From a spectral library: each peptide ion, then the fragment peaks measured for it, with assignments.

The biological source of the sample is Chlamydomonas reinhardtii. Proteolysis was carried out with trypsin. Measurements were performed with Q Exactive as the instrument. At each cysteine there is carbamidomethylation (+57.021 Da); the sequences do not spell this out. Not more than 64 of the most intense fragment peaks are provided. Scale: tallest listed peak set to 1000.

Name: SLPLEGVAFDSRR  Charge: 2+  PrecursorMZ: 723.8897
418.257 : 89 [y3]
431.897 : 40
454.233 : 11 [y8^2]
468.277 : 22
496.221 : 26
496.281 : 62
512.269 : 29
519.267 : 55
579.310 : 43 [b6-18]
595.295 : 52
615.321 : 69 [y11-17^2]
623.835 : 162 [y11^2]
629.314 : 13
662.328 : 41 [y5-18]
677.375 : 23
691.365 : 23
696.398 : 43 [b7]
705.854 : 47
725.995 : 11
727.170 : 11
751.377 : 30 [y6]
829.430 : 52
833.435 : 28 [y7-17]
890.456 : 42 [y8-17]
1018.537 : 25
1019.481 : 43 [y9-17]
1036.512 : 29 [y9]
1149.601 : 42 [y10]
1186.597 : 20
1446.775 : 1000 [precursor]
Probability: 0.99

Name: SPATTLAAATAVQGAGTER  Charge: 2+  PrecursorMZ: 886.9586
242.112 : 204
312.154 : 276
314.170 : 252
323.175 : 232
339.170 : 228 [b4-18]
352.128 : 192
413.147 : 181
437.245 : 212
440.213 : 536 [b5-18]
441.239 : 181
458.227 : 395 [b5]
462.235 : 345 [y4]
467.270 : 194
484.272 : 181
486.252 : 210 [y10-18^2]
500.282 : 204
526.292 : 204
541.302 : 308
543.311 : 595 [a6]
554.305 : 190
567.338 : 256
571.315 : 657 [b6]
574.264 : 228
582.322 : 204
590.283 : 319 [y6]
592.809 : 173 [y13-18^2]
613.335 : 264
617.239 : 206
624.343 : 224 [b7-18]
642.348 : 726 [b7]
676.994 : 161
701.378 : 192
713.350 : 169
713.378 : 553 [b8]
716.371 : 325
718.340 : 571 [y7]
718.378 : 212
723.364 : 188
750.393 : 284 [y16-18^2]
751.795 : 206
775.892 : 218
777.401 : 200
779.885 : 284
780.408 : 508
784.421 : 432 [b9]
817.417 : 633 [y8]
837.921 : 228
844.448 : 248
859.954 : 375
863.447 : 169
868.467 : 169
888.972 : 262
889.455 : 641
918.485 : 188
989.497 : 750 [y10]
1037.566 : 246 [b12-18]
1060.533 : 413 [y11]
1131.584 : 435 [y12]
1132.576 : 1000
1161.548 : 178
1202.627 : 274 [y13]
1208.617 : 167
1306.688 : 282
1311.692 : 169 [b15]
Probability: 0.99

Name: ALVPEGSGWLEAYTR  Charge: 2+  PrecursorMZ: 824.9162
244.105 : 40
259.147 : 21
276.175 : 25
347.173 : 63
355.168 : 43
358.167 : 31
360.166 : 31
380.198 : 24
413.240 : 11
426.218 : 21
430.214 : 31
431.197 : 28
472.178 : 17
489.203 : 22
501.258 : 46
510.266 : 17 [y4]
519.196 : 45
542.294 : 43
544.285 : 80
586.264 : 52
602.297 : 15
603.297 : 17
609.331 : 19
639.307 : 91 [y5]
656.323 : 39
657.363 : 21
671.301 : 25
673.325 : 23
674.805 : 41 [y12-17^2]
684.780 : 14
684.920 : 13
689.624 : 29
699.341 : 18
708.335 : 15
727.361 : 40
728.329 : 21
729.353 : 25
732.872 : 118 [y13^2]
752.408 : 23 [y6]
752.870 : 25
753.395 : 47
765.245 : 29
770.378 : 18
786.396 : 15
798.336 : 25
827.421 : 21
831.369 : 24
862.411 : 162
927.407 : 20
938.490 : 39 [y7]
992.456 : 12
995.484 : 17 [y8]
1068.458 : 15
1082.513 : 32 [y9]
1082.549 : 18
1104.538 : 23
1113.532 : 14
1139.574 : 29 [b11]
1140.558 : 20
1141.536 : 20
1219.563 : 21
1269.620 : 15
1270.613 : 22
1365.645 : 1000 [y12]
Probability: 0.99